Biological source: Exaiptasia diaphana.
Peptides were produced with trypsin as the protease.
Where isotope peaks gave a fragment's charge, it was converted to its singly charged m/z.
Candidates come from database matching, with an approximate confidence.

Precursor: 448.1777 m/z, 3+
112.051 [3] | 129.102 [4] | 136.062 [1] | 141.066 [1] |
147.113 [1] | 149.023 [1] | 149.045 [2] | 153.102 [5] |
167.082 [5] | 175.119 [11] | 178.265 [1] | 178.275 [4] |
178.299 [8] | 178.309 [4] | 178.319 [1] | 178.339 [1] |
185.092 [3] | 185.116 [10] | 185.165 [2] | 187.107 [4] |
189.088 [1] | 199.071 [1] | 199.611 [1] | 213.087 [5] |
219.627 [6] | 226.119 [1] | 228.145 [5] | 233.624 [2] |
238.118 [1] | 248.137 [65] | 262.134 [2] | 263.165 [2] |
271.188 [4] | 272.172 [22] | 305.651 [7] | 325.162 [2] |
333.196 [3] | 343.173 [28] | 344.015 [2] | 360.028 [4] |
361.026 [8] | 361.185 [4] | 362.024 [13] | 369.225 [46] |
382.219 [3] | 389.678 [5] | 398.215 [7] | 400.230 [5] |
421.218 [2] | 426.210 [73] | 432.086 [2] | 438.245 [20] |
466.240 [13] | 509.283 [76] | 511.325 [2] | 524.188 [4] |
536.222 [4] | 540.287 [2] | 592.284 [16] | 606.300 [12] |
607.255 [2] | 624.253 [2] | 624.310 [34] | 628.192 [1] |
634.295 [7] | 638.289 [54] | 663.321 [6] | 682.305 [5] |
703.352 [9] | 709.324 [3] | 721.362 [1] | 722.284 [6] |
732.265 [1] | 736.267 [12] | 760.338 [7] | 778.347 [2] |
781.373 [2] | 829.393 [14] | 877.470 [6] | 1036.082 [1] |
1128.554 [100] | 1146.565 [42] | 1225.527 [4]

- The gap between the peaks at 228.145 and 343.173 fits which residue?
  The interval measures 115.028 and matches aspartate (D), residue mass 115.027.

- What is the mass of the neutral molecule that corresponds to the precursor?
  1341.511 Da, where the mass equals 3 times (m/z − 1.00728).

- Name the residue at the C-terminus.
  R, that is, arginine.

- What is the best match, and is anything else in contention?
  RADT(ph)PDAS(ph)PPR
Chance of being right: 0.99

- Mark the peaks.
  509.28	y5-H3PO4
426.21	b4-H3PO4
638.29	b6-H3PO4
369.23	y3
624.31	y6-H3PO4
343.17	b3
272.17	y2
438.25	y4-H3PO4
736.27	b6
175.12	y1
185.12	y3++
722.28	y6
219.63	y4-H3PO4++
213.09	int PD
228.15	b2
361.19	y7-H3PO4++
536.22	y4
524.19	b4
709.32	b7-H3PO4
185.09	int PD-CO
262.13	b5-H3PO4++
607.26	y5
325.16	b3-H2O
721.36	y7-H3PO4

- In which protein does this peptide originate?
  BUD13 homolog (A0A913YMD0), residues 143 to 153.

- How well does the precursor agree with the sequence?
  By calculation the m/z is 448.1778, which means an error of -0.2 ppm.